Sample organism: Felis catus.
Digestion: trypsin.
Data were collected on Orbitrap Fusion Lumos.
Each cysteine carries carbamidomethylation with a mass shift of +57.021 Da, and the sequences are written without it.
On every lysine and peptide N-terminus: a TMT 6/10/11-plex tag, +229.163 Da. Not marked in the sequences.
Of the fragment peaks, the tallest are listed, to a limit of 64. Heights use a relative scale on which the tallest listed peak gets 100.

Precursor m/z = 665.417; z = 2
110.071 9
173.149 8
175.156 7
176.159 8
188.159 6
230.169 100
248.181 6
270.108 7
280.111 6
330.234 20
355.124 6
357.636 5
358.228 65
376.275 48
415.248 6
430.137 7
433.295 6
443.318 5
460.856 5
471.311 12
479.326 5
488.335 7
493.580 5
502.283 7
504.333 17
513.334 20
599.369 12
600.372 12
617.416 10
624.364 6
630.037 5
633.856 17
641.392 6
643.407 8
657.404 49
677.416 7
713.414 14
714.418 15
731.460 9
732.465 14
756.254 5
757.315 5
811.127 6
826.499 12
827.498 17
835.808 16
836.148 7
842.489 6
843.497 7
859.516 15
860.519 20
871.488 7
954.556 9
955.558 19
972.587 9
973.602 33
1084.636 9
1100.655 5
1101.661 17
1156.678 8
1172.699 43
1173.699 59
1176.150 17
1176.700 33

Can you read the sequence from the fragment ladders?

Charge 2+ and m/z 665.417 put the neutral mass of the precursor at 1328.819 Da.

y ladder as read from the C-terminus, with water plus a proton (19.018) as the base:
y1 376.275: +357.257 = K(+229.16)
y2 504.333: +128.058 = Q
y3 617.416: +113.083 = L/I
y4 731.460: +114.044 = N
y5 859.516: +128.056 = Q
Taking the last y ion from MH+ leaves 470.31 = a mass that would fit L/I + Q, after taking off the terminal +229.16

b series read N-terminus first; origin at a proton (1.007):
b1 358.228: +357.221 = Q with the terminal +229.16
b2 471.311: +113.083 = L/I
b3 599.369: +128.058 = Q
b4 713.414: +114.045 = N
b5 826.499: +113.085 = L/I
b6 954.556: +128.057 = Q
The gap from the last b ion to the whole peptide (MH+, less water) is 357.26, which corresponds to K(+229.16)

Peptide match QIQNLQK; calc. mass 1328.818 Da. The mass differences alone cannot distinguish L from I.

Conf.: 99%
Fragment matches: whole tag at 230.169, b1 at 358.228, y1 at 376.275, a1 at 330.234, y2 at 504.333, y5 at 859.516, b4 at 713.414, b2 at 471.311, b5 at 826.499, b3 at 599.369, y3 at 617.416, y4 at 731.460, b6 at 954.556, y5-17 at 842.489, a2 at 443.318